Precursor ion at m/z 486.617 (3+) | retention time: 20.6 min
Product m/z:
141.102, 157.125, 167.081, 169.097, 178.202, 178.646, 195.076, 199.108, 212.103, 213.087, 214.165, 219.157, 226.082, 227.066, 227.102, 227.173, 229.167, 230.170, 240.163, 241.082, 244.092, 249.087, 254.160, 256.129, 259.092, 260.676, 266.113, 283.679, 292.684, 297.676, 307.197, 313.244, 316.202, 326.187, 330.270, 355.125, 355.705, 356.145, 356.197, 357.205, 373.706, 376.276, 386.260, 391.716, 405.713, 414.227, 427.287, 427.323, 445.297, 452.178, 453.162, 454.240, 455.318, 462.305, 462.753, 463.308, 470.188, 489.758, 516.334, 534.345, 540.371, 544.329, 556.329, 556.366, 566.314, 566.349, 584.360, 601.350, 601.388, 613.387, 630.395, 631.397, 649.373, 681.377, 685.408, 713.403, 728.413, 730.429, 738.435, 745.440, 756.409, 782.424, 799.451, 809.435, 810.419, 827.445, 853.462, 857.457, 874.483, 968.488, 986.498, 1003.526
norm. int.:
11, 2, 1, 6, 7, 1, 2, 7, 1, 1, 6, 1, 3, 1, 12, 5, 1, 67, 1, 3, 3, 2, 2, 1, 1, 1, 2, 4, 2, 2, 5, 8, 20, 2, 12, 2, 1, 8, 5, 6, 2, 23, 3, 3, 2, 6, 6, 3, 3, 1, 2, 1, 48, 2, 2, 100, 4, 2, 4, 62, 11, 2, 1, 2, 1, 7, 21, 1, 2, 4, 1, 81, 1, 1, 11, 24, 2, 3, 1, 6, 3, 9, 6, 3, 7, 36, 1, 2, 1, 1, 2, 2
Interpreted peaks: 141.102: int PA-CO; 169.097: int PA; 199.108: int PE-CO; 212.103: int NP; 219.157: b_2-H2O^2+; 226.082: int EN-H2O; 227.102: int PE; 230.170: cleaved tag; 241.082: int EE-H2O; 244.092: int EN; 256.129: int PAS; 259.092: int EE; 283.679: b_3-H2O^2+; 292.684: b_3^2+; 307.197: y_4-H2O^2+; 316.202: y_4^2+; 330.270: a_1; 356.145: int PEE; 357.205: b_4^2+; 376.276: y_1; 405.713: b_5-NH3^2+; 414.227: b_5^2+; 427.323: a_2; 445.297: y_2-H2O; 454.240: b_6-NH3^2+; 455.318: b_2; 462.753: b_6^2+; 463.308: y_2; 470.188: int PEEN; 489.758: b_7-NH3^2+; 516.334: y_3-H2O; 534.345: y_3; 556.366: a_3; 566.349: b_3-H2O; 584.360: b_3; 613.387: y_4-H2O; 631.397: y_4; 685.408: a_4; 713.403: b_4; 728.413: y_5-NH3; 745.440: y_5; 799.451: a_5; 809.435: b_5-H2O; 810.419: b_5-NH3; 827.445: b_5; 857.457: y_6-NH3; 874.483: y_6; 986.498: y_7-NH3; 1003.526: y_7
Best hit: K[TMT6plex]PEENPASK[TMT6plex] (0.95)
PTMs: a TMT 6/10/11-plex tag on K1 and a TMT 6/10/11-plex tag on K9 | Elemental formula: C58[13C]8H110N14[15N]2O20 | Matched intensity: 85% | Backbone bonds with an ion: 7 of 8 | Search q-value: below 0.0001 | Source protein: Eukaryotic translation initiation factor 4B (Eif4b, Q8BGD9) | Organism: Mus musculus | Order not fixed by the main ion series: K1-P2

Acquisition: Species of origin: Mus musculus. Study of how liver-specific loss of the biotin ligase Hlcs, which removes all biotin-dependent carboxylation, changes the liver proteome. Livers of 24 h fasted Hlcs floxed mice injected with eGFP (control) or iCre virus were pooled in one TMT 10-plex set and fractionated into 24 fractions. The sample: run type: fraction series; material: liver; genotype: Hlcs floxed; time: 24 h fasted; tmt mix: eGFP-injected control and iCre-injected Hlcs liver knockout; fraction: 22. Protease: trypsin. Instrument and fragmentation method: Orbitrap Fusion Lumos, HCD.